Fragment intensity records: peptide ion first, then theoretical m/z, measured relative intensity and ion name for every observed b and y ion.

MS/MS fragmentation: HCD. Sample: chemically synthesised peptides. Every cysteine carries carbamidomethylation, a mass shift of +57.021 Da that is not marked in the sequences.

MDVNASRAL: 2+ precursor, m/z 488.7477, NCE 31
631.352,100.0 y6
247.075,74.0 b2
730.421,59.0 y7
845.448,52.0 y8
517.309,40.0 y5
446.272,23.0 y4
132.102,6.0 y1
346.143,6.0 b3
359.240,5.0 y3

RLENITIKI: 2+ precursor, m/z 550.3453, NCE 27
840.494,100.0 b7
260.197,36.0 y2
727.410,30.0 b6
626.362,11.0 b5
364.208,6.0 b6++
373.281,5.0 y3
968.589,5.0 b8
132.102,3.0 y1
513.278,3.0 b4
474.329,2.0 y4
484.798,2.0 b8++
399.235,1.0 b3

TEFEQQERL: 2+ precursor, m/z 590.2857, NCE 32
949.474,100.0 y7
231.098,50.0 b2
802.405,47.0 y6
673.363,40.0 y5
545.304,21.0 y4
417.246,10.0 y3
288.203,9.0 y2
378.166,7.0 b3
1078.516,4.0 y8
507.209,2.0 b4

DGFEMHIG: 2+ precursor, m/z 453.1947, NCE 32
326.182,100.0 y3
586.265,93.0 y5
457.223,62.0 y4
173.056,36.0 b2
733.334,16.0 y6
189.123,13.0 y2
367.171,13.0 y6++
320.124,10.0 b3
717.266,5.0 b6
790.355,5.0 y7
449.167,3.0 b4
229.115,2.0 y4++

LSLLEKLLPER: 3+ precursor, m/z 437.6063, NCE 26
599.364,100.0 y10++
555.848,64.0 y9++
401.214,47.0 y3
499.306,24.0 y8++
797.513,15.0 b7
201.123,14.0 b2
514.298,12.0 y4
627.382,11.0 y5
442.764,7.0 y7++
684.429,6.0 b6
755.477,6.0 y6
378.242,5.0 y6++
884.520,5.0 y7
175.119,4.0 y1
314.207,3.0 b3
304.162,1.0 y2
455.802,1.0 b8++
910.597,1.0 b8
997.604,1.0 y8

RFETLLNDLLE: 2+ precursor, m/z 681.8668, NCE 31
989.505,100.0 b8
1102.589,68.0 b9
261.145,42.0 y2
647.351,31.0 b5
495.256,28.0 b8++
760.435,28.0 b6
148.060,19.0 y1
380.721,8.0 b6++
874.478,8.0 b7
1215.673,8.0 b10
433.219,5.0 b3
437.743,5.0 b7++
534.267,5.0 b4
551.798,3.0 b9++

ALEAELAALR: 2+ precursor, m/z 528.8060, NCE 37
872.484,100.0 y8
743.441,97.0 y7
185.128,72.0 b2
543.361,62.0 y5
430.277,54.0 y4
672.404,51.0 y6
175.119,28.0 y1
314.171,26.0 b3
359.240,25.0 y3
288.203,10.0 y2
385.208,10.0 b4
514.251,5.0 b5
985.568,2.0 y9
272.184,1.0 y5++

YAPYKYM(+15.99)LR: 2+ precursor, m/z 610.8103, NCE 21
493.760,100.0 y7++
986.513,9.0 y7
235.108,6.0 b2
529.279,6.0 y8++
598.302,5.0 y4
726.397,3.0 y5
889.460,2.0 y6

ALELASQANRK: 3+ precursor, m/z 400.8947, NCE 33
703.385,100.0 y6
774.422,100.0 y7
488.294,72.0 y4
185.128,67.0 b2
387.714,58.0 y7++
352.196,52.0 y6++
616.353,45.0 y5
444.257,36.0 y8++
417.257,26.0 y3
508.778,21.0 y9++
314.171,12.0 b3
887.506,11.0 y8
308.680,8.0 y5++
303.214,6.0 y2
147.113,5.0 y1
1016.548,2.0 y9
244.651,1.0 y4++
427.255,1.0 b4
565.320,1.0 y10++

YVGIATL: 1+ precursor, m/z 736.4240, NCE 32
320.160,100.0 b3
263.139,45.0 b2
233.150,17.0 y2
433.245,12.0 b4
304.187,7.0 y3
504.282,5.0 b5
605.329,2.0 b6
132.102,1.0 y1
474.292,1.0 y5